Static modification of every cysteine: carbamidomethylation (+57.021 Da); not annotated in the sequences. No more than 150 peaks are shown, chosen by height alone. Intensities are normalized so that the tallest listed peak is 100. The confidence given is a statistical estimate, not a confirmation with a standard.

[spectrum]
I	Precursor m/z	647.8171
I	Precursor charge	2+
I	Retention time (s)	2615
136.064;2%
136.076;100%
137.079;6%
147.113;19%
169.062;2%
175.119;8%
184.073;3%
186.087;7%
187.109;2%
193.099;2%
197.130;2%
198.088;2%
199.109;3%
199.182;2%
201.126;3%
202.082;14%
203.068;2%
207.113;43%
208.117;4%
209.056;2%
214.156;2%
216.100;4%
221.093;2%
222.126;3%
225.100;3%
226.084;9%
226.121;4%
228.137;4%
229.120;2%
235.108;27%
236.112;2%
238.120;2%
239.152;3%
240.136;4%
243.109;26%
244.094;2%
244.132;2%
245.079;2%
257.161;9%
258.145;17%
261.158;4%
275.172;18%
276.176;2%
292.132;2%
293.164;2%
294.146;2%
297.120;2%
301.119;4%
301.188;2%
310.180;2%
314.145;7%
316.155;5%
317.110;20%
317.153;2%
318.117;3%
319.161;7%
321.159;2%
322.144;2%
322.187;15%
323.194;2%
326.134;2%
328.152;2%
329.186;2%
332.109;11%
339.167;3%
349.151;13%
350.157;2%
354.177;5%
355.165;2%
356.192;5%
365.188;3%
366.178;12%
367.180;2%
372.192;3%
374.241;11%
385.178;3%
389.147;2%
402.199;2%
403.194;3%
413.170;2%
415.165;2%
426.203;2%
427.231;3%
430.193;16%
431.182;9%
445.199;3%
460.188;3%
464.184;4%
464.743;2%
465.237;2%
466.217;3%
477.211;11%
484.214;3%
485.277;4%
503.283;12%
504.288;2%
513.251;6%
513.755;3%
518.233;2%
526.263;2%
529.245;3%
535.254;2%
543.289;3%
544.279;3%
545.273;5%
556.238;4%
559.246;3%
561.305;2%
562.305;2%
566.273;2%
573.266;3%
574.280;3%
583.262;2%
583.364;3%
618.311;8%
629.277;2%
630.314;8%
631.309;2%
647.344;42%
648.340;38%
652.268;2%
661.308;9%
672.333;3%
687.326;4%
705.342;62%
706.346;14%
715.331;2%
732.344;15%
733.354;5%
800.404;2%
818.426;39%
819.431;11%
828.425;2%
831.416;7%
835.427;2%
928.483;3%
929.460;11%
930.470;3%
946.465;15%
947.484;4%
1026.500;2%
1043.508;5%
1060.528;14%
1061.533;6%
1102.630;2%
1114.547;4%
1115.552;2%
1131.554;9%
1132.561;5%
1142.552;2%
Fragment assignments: 147.113 y1 +K, 275.172 y2 +Q, 374.241 y3 +V, 503.283 y4 +E, 618.311 y5 +D, 705.342 y6 +S, 818.426 y7 +I, 1060.528 y9 +NQ, 235.108 b2 +YA, 349.151 b3 +N, 477.211 b4 +Q, 257.161 y2-H2O, 258.145 y2-NH3, 485.277 y4-H2O, 687.326 y6-H2O, 928.483 y8-H2O, 929.460 y8-NH3, 464.743 y8-H2O^2, 465.237 y8-NH3^2, 1043.508 y9-NH3, 1114.547 y10-NH3, 460.188 b4-NH3, 573.266 b5-NH3, 207.113 a2, 321.159 a3, 186.087 int(AN), 201.126 int(IS), 203.068 int(SD), 228.137 int(VQ), 229.120 int(EV), 243.109 int(NQ), 245.079 int(DE), 314.145 int(ANQ), 332.109 int(SDE), 356.192 int(NQI), 427.231 int(ANQI), 136.076 immonium Y, 137.079 immonium Y isotope, 208.117 a2 isotope, 236.112 b2 isotope, 276.176 y2 isotope, 350.157 b3 isotope, 504.288 y4 isotope, 706.346 y6 isotope, 819.431 y7 isotope, 930.470 y8-NH3 isotope, 1061.533 y9 isotope, 1115.552 y10-NH3 isotope
Hits: {"YANQISDEVQK": "very strong"}
PTMs: none
Theoretical neutral mass: 1293.6201 Da
Error: -0.3 ppm
Intensity explained: 55%
Bonds covered: 9 of 10
Observed mass: 1293.620 Da
Order not fixed by the main ion series: Y1-A2

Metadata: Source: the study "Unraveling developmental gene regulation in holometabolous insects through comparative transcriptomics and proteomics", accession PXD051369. The sample comes from Bombyx mori. Sample details: material: whole animal; time: egg, freshly laid (white); stage: egg. The proteins were cleaved with trypsin. The instrument was Orbitrap Exploris 480, and the fragmentation method was HCD.